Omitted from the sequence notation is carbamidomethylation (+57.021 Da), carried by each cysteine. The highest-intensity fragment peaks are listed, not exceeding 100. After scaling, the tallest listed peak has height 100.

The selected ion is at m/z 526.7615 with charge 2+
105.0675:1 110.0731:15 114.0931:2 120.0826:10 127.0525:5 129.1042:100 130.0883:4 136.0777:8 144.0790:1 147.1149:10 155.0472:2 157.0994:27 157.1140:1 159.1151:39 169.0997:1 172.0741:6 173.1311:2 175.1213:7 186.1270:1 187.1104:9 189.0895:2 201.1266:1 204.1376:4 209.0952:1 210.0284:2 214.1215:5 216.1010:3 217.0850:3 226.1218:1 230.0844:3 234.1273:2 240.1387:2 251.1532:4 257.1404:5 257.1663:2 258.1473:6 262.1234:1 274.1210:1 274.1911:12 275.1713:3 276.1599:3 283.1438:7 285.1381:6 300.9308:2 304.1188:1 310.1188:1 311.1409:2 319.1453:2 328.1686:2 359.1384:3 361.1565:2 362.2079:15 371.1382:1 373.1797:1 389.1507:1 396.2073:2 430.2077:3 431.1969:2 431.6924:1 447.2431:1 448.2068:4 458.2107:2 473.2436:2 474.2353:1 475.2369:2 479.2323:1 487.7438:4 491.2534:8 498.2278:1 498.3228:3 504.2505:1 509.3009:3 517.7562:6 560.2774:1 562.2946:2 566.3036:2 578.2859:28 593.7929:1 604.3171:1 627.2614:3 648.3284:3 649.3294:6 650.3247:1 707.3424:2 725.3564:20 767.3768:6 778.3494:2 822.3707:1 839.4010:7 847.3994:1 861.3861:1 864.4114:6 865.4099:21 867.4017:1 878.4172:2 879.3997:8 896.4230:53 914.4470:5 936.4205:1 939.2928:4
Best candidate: GVGNFSESQK
Assignment confidence: almost certain, 99%
Matched intensity: 58% | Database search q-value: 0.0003 | From protein: Enoyl-[acyl-carrier-protein] reductase [NADH] (fabI, A0A1D2KV25) | Taxon: Brochothrix thermosphacta | Stretches of unproven order: G1-V2
Annotation: 120.0826 [imm. F]; 129.1042 [a_2]; 130.0883 [y_1-NH3]; 144.0790 [int. GN-CO]; 147.1149 [y_1]; 157.0994 [b_2]; 172.0741 [int. GN]; 186.1270 [a_3]; 189.0895 [int. SE-CO]; 214.1215 [b_3]; 216.1010 [int. SQ]; 217.0850 [int. SE]; 234.1273 [int. NF-CO]; 257.1663 [y_2-H2O]; 258.1473 [y_2-NH3]; 262.1234 [int. NF]; 304.1188 [int. SES]; 311.1409 [b_4-NH3]; 319.1453 [int. GNF]; 328.1686 [b_4]; 362.2079 [y_3]; 447.2431 [a_5]; 458.2107 [b_5-NH3]; 473.2436 [y_4-H2O]; 475.2369 [b_5]; 491.2534 [y_4]; 517.7562 [p-H2O^2]; 560.2774 [y_5-H2O]; 578.2859 [y_5]; 707.3424 [y_6-H2O]; 725.3564 [y_6]; 778.3494 [b_8]; 822.3707 [y_7-NH3]; 839.4010 [y_7]; 878.4172 [y_8-H2O]; 879.3997 [y_8-NH3]; 896.4230 [y_8]
Likely also present: HFYTNDVR [z=2] - 175.1213 [y_1]; 274.1911 [y_2]; 285.1381 [b_2]; 448.2068 [b_3]; 604.3171 [y_5]; 767.3768 [y_6]; 914.4470 [y_7]

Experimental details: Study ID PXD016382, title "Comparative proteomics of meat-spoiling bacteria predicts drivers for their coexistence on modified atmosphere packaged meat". Sample details: material: bacterial cells; medium: meat simulation medium; time: exponential growth phase. The enzyme used for digestion was trypsin. Measured on Q Exactive HF-X (HCD).